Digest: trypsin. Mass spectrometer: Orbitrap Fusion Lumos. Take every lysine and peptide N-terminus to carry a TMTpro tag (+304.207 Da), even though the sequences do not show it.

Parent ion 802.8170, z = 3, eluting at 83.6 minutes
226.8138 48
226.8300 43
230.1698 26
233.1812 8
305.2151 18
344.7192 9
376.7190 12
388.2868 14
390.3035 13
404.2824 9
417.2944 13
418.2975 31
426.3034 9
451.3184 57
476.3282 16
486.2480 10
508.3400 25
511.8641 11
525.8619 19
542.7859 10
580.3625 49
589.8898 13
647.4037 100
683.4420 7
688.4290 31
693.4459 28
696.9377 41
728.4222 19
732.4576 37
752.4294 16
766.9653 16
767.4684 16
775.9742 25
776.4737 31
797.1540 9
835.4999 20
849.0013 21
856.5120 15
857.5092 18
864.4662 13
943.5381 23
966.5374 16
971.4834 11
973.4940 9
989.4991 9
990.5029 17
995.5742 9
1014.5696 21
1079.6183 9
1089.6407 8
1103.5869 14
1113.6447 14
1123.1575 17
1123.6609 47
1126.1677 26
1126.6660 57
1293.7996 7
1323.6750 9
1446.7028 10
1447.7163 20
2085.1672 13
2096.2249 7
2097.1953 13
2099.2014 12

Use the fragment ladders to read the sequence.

Precursor at m/z 802.8170 and 3+, hence neutral mass 2405.429 Da.

y series, C-terminal end first, starting from the mass of water plus a proton (19.018):
y1 451.3184: +432.3006 = K(+304.21)
y2 580.3625: +129.0441 = E
y3 693.4459: +113.0834 = L/I
y4 856.5120: +163.0661 = Y
y5 943.5381: +87.0261 = S
y6 1014.5696: +71.0315 = A
y7 1113.6447: +99.0751 = V
From the last y ion to the intact peptide (MH+): 1292.79 = a gap, not read here

b-ion series, N-terminus onward, starting at 1.007 (a proton):
b1 418.2975: +417.2902 = L/I with the terminal +304.21
b(n) 1293.7996: +875.5021 = a gap, not read here

That gives L[gap 875.5021]VASYLEK; these steps do not settle the rest. L stands for leucine or isoleucine, which have the same mass.

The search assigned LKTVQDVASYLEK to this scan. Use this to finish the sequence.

Gap 875.5021 -> K[TMTpro]TVQD (875.504)
Whole peptide: calculated 2405.435 Da, measured 2405.429.

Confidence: 99%
Annotation: 451.3184 is y1 | 580.3625 is y2 | 693.4459 is y3 | 856.5120 is y4 | 943.5381 is y5 | 1014.5696 is y6 | 1113.6447 is y7 | 418.2975 is b1 | 476.3282 is b3++ | 525.8619 is b4++ | 589.8898 is b5++ | 1293.7996 is b6 | 647.4037 is b6++ | 696.9377 is b7++ | 732.4576 is b8++ | 775.9742 is b9++ | 857.5092 is b10++ | 417.2944 is b2-NH3++ | 688.4290 is b7-NH3++ | 766.9653 is b9-H2O++ | 390.3035 is a1 | 305.2151 is whole tag | 767.4684 is b9-H2O++ 13C | 776.4737 is b9++ 13C
Probably co-isolated: VINGFMIQGGGFEPGM[Oxidation]K, 3+, precursor 802.76. Ions: 752.4294 is y4 | 835.4999 is b5 | 966.5374 is b6 | 1079.6183 is b7